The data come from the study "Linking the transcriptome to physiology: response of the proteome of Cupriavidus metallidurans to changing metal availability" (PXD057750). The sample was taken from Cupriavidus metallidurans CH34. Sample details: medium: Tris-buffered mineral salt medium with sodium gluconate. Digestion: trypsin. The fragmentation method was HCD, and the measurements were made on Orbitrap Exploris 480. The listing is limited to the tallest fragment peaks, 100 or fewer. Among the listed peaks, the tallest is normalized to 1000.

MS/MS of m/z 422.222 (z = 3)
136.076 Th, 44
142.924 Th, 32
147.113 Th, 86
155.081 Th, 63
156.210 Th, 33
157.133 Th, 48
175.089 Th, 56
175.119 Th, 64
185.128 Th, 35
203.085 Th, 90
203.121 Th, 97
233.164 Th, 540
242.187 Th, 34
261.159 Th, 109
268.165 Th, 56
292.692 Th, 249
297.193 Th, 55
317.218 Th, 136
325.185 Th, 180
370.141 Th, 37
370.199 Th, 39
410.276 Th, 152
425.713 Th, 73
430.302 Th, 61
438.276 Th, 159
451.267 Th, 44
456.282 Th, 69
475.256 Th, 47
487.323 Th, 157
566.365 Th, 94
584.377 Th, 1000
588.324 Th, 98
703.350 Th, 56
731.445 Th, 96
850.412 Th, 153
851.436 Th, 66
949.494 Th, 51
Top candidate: IAMVFDHYLR (0.99)
Modified residues: none
Formula: C59H89N15O14S
Calculated mass: 1263.6434 Da
Bonds covered: 7 of 9
Organism: Cupriavidus metallidurans
Precursor neutral mass: 1263.644 Da
Fragment matches: 136.076 = Imm-Y; 157.133 = a2; 175.119 = y1; 185.128 = b2; 425.713 = y6++; 451.267 = y3; 588.324 = y4; 703.350 = y5; 850.412 = y6; 949.494 = y7
Likely co-fragmented peptide: IFPGLGLK, 2+, precursor 422.77. Ions: 147.113 = y1; 261.159 = b2; 317.218 = y3; 430.302 = y4; 487.323 = y5; 584.377 = y6; 731.445 = y7